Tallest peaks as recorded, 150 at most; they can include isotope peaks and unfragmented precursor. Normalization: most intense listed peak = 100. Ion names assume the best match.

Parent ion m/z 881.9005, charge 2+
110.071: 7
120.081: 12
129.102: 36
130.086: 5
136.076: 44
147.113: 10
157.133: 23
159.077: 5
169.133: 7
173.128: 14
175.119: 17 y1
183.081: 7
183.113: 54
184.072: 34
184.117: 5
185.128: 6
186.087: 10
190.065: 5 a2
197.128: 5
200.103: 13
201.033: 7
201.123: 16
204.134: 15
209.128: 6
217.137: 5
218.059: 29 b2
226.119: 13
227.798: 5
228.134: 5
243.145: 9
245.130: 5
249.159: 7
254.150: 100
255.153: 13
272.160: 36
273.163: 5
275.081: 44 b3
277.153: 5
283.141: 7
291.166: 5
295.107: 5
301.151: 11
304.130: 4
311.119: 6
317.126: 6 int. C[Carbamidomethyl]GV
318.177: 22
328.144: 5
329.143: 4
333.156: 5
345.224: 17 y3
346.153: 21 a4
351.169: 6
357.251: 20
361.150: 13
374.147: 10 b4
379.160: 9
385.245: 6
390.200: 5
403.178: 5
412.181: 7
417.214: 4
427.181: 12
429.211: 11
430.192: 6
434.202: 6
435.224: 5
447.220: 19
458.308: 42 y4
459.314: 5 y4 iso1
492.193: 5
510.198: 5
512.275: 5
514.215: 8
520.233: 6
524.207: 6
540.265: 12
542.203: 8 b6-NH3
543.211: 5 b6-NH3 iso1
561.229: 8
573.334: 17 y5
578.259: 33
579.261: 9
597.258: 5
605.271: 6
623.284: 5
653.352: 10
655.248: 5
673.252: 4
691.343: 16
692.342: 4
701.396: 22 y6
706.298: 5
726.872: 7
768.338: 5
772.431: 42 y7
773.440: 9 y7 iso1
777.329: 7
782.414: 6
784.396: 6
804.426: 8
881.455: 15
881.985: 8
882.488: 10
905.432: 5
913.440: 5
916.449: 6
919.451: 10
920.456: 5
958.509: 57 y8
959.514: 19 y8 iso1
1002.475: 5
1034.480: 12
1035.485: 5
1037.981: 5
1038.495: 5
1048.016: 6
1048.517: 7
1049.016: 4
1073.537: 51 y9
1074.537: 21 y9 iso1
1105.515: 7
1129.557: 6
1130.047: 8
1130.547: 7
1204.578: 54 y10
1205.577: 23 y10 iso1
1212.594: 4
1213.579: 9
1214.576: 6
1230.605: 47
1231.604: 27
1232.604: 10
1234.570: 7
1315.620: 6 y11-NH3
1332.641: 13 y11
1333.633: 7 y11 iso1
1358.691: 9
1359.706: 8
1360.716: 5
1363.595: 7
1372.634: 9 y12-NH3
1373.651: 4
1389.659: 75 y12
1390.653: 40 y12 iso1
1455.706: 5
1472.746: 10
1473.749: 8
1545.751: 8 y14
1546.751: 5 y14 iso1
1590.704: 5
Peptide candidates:
1. GC[Carbamidomethyl]GVGQMDWAQDLGLR: 99%
Formula: C73H115N23O24S2
Intensity explained: 35%
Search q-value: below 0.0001
Protein match: 182 kDa tankyrase-1-binding protein (Tnks1bp1, P58871)
Location: 1326-1341
Measured neutral mass: 1761.786 Da

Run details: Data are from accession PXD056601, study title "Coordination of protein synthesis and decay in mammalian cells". Sample: Mus musculus. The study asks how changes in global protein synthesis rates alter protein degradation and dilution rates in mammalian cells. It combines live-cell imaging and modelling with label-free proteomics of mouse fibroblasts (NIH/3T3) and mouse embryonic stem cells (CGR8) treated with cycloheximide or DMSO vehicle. The peptides result from digestion with trypsin. MS/MS on Orbitrap Exploris 480, fragmentation by HCD.